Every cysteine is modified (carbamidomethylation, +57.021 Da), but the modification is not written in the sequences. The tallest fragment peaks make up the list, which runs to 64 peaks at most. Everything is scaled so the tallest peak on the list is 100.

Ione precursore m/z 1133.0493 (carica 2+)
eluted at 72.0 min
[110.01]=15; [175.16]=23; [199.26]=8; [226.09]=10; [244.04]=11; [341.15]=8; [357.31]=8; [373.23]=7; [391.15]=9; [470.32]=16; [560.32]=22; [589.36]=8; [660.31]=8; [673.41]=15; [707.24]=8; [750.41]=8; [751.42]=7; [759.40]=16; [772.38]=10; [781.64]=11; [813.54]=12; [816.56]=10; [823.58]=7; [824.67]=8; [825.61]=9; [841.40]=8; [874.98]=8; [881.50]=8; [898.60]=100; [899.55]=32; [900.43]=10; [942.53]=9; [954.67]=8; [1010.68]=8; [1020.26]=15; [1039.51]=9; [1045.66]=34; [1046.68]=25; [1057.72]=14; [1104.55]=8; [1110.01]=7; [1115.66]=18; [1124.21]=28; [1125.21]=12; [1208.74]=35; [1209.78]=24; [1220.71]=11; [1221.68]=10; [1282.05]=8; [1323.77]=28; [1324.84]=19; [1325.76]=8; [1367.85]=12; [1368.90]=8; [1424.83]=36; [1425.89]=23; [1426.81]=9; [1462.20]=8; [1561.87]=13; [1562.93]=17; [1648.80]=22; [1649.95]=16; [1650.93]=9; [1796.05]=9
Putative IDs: {"ILNEFSHTDYFPQIQQER": "99%"}
Molecular formula: C102H149N27O32; Theoretical neutral mass: 2264.0862 Da; Share of listed intensity explained: 73%; Bond coverage: 13 of 17; Protein: Glutamate/leucine/phenylalanine/valine dehydrogenase family protein (TGME49_249390, S8EVN8); Organism: Toxoplasma gondii; Measured neutral mass: 2264.084 Da; Residues the ladder does not order: P12-Q13, Q15-E17
Annotated peaks: 110.01 H immonium; 175.16 y1; 199.26 a2; 341.15 b3; 470.32 b4; 560.32 y4; 589.36 a5; 673.41 y5; 781.64 y12^2; 813.54 a7; 823.58 b7-18; 824.67 b7-17; 841.40 b7; 881.50 y7-17; 898.60 y7; 899.55 y7 isotope; 942.53 b8; 1020.26 y16^2; 1039.51 b9-18; 1045.66 y8; 1046.68 y8 isotope; 1057.72 b9; 1124.21 parent-18^2; 1208.74 y9; 1209.78 y9 isotope; 1220.71 b10; 1221.68 b10 isotope; 1323.77 y10; 1324.84 y10 isotope; 1367.85 b11; 1368.90 b11 isotope; 1424.83 y11; 1425.89 y11 isotope; 1561.87 y12; 1648.80 y13; 1649.95 y13 isotope; 1796.05 y14

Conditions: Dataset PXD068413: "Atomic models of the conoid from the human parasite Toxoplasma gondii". The sample analysed here came from Toxoplasma gondii. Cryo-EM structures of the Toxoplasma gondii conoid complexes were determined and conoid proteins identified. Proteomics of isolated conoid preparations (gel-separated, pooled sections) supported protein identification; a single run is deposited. The proteins had been digested by trypsin. Recorded on Orbitrap Eclipse. Fragment m/z values are accurate only to about 0.5.